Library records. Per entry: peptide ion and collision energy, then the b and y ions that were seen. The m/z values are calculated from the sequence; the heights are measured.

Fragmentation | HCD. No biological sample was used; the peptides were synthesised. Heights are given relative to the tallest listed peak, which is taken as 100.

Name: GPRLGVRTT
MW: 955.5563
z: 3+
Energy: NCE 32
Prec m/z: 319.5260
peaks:
120.066/23 [y1]
155.081/11 [b2]
156.095/28 [b3++]
212.637/4 [b4++]
221.113/10 [y2]
311.183/77 [b3]
368.732/15 [b7++]
377.214/90 [y3]
401.748/73 [y7++]
424.267/28 [b4]
450.275/56 [y8++]
476.283/41 [y4]
481.288/36 [b5]
533.304/100 [y5]
580.357/3 [b6]
646.388/24 [y6]

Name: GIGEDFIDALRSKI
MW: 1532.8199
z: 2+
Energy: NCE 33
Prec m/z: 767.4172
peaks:
132.102/1 [y1]
171.113/28 [b2]
228.134/24 [b3]
260.197/3 [y2]
347.229/7 [y3]
357.177/8 [b4]
458.285/2 [y8++]
472.204/9 [b5]
503.330/20 [y4]
531.819/7 [y9++]
589.332/11 [y10++]
616.414/15 [y5]
619.272/12 [b6]
653.854/5 [y11++]
682.364/38 [y12++]
687.451/52 [y6]
701.870/4 [b13++]
732.356/4 [b7]
738.906/5 [y13++]
802.478/100 [y7]
847.383/2 [b8]
915.562/59 [y8]
918.420/2 [b9]
1062.631/42 [y9]
1177.658/46 [y10]
1187.605/6 [b11]
1274.638/2 [b12]
1306.700/6 [y11]
1363.722/40 [y12]

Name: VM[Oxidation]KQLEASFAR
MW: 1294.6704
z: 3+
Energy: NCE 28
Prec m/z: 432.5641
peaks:
175.119/10 [y1]
197.116/2 [y3++]
240.632/6 [y4++]
246.156/16 [y2]
247.111/8 [b2]
252.136/2 [b4++]
308.678/3 [b5++]
373.199/6 [b6++]
375.206/4 [b3]
393.224/30 [y3]
408.718/3 [b7++]
480.257/67 [y4]
503.265/12 [b4]
525.291/24 [y9++]
551.294/100 [y5]
598.808/44 [y10++]
616.349/5 [b5]
680.336/32 [y6]
745.391/3 [b6]
793.420/14 [y7]
903.460/4 [b8]
921.479/14 [y8]

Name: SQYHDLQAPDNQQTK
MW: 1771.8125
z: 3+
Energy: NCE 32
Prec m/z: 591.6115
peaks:
147.113/4 [y1]
216.098/11 [b2]
248.160/5 [y2]
316.127/3 [b5++]
372.669/9 [b6++]
376.219/5 [y3]
415.704/98 [y7++]
436.698/12 [b7++]
451.222/7 [y8++]
472.217/8 [b8++]
504.278/3 [y4]
516.220/5 [b4]
618.321/23 [y5]
629.307/1 [y11++]
631.247/19 [b5]
699.308/2 [b12++]
733.348/28 [y6]
744.331/29 [b6]
779.368/2 [y13++]
830.400/100 [y7]
872.390/28 [b7]
901.437/17 [y8]
943.427/19 [b8]

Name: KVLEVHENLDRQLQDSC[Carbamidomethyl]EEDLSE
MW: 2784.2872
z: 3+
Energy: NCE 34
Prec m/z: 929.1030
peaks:
148.060/49 [y1]
228.171/5 [b2]
235.092/100 [y2]
341.255/5 [b3]
348.177/5 [y3]
353.716/2 [b6++]
418.237/2 [b7++]
470.297/7 [b4]
475.259/2 [b8++]
569.366/12 [b5]
589.314/1 [b10++]
667.365/5 [b11++]
706.425/10 [b6]
731.394/7 [b12++]
787.936/10 [b13++]
835.467/5 [b7]
851.965/15 [b14++]
909.479/21 [b15++]
949.510/2 [b8]
952.995/10 [b16++]
1033.010/6 [b17++]
1097.531/8 [b18++]
1162.053/5 [b19++]
1177.621/3 [b10]
1219.566/23 [b20++]
1276.108/2 [b21++]

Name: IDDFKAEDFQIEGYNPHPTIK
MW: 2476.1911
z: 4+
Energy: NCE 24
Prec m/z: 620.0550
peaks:
147.113/16 [y1]
229.118/37 [b2]
344.145/13 [b3]
346.708/12 [y6++]
361.245/4 [y3]
403.730/5 [y7++]
423.559/13 [y11+++]
458.297/30 [y4]
466.245/5 [y12+++]
491.214/7 [b4]
513.772/42 [y9++]
515.268/8 [y13+++]
541.245/15 [b9++]
578.293/80 [y10++]
595.356/8 [y5]
605.275/50 [b10++]
634.835/100 [y11++]
661.817/4 [b11++]
690.346/28 [b6]
692.409/39 [y6]
698.865/10 [y12++]
712.025/12 [y18+++]
750.367/32 [y19+++]
788.710/45 [y20+++]
806.452/14 [y7]
819.388/5 [b7]
934.415/25 [b8]
1026.537/13 [y9]
1081.484/16 [b9]
1155.579/7 [y10]
1209.542/30 [b10]

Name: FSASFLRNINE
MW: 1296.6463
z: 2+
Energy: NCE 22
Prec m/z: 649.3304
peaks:
148.060/8 [y1]
235.108/27 [b2]
262.103/74 [y2]
306.145/6 [b3]
393.177/9 [b4]
518.782/9 [b9++]
575.796/41 [y10++]
645.331/26 [y5]
653.329/8 [b6]
758.416/39 [y6]
809.430/13 [b7]
905.484/37 [y7]
923.473/14 [b8]
992.516/43 [y8]
1036.557/100 [b9]
1063.553/48 [y9]
1150.585/26 [y10]

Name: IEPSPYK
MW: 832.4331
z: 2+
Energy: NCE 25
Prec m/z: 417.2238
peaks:
147.113/2 [y1]
243.134/52 [b2]
296.160/27 [y5++]
407.229/23 [y3]
494.261/5 [y4]
591.314/100 [y5]
720.356/5 [y6]

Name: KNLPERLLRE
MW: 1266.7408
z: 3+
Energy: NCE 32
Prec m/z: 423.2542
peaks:
243.145/1 [b2]
304.162/4 [y2]
343.719/17 [y5++]
356.229/2 [b3]
408.240/6 [y6++]
417.246/2 [y3]
453.282/1 [b4]
456.767/99 [y7++]
513.309/47 [y8++]
530.330/2 [y4]
570.330/100 [y9++]
686.431/4 [y5]
815.473/3 [y6]
912.526/17 [y7]

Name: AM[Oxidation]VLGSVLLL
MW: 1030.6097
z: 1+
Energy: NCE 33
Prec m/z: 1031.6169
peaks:
219.080/69 [b2]
245.186/5 [y2]
318.148/100 [b3]
358.270/2 [y3]
431.232/31 [b4]
488.254/19 [b5]
575.286/24 [b6]
674.354/16 [b7]
787.438/9 [b8]
900.522/1 [b9]